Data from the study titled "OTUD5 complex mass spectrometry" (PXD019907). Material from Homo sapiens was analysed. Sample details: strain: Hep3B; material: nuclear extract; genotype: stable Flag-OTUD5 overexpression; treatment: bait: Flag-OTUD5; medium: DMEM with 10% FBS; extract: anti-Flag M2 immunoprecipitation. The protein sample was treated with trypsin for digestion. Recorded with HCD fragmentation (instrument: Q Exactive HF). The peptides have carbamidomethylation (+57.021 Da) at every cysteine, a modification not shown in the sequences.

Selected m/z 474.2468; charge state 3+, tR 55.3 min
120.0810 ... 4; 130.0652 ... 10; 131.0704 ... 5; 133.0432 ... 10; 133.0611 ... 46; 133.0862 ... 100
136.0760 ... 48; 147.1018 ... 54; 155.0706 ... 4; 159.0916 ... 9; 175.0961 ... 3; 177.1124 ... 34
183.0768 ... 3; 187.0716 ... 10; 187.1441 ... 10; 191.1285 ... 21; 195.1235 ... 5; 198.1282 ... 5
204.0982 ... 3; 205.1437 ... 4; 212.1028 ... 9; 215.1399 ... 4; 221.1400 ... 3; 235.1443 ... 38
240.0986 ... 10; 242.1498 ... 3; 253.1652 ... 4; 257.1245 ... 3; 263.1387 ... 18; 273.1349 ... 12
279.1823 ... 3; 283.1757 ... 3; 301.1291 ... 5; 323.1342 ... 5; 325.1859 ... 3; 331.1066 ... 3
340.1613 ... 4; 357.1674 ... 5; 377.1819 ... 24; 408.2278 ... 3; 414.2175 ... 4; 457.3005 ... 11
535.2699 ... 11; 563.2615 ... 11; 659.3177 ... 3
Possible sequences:
* YVNWIQQTIAAN (confidence 80%)
Neutral mass: 1419.719 Da
What each peak is:
| m/z | ion |
|---|---|
| 133.0611 | y1 |
| 204.0982 | y2 |
| 263.1387 | b2 |
| 377.1819 | b3 |
| 563.2615 | b4 |
| 187.0716 | y2-NH3 |
| 257.1245 | y3-H2O |
| 659.3177 | b5-NH3 |
| 235.1443 | a2 |
| 535.2699 | a4 |
| 136.0760 | imm. Y |
| 159.0916 | imm. W |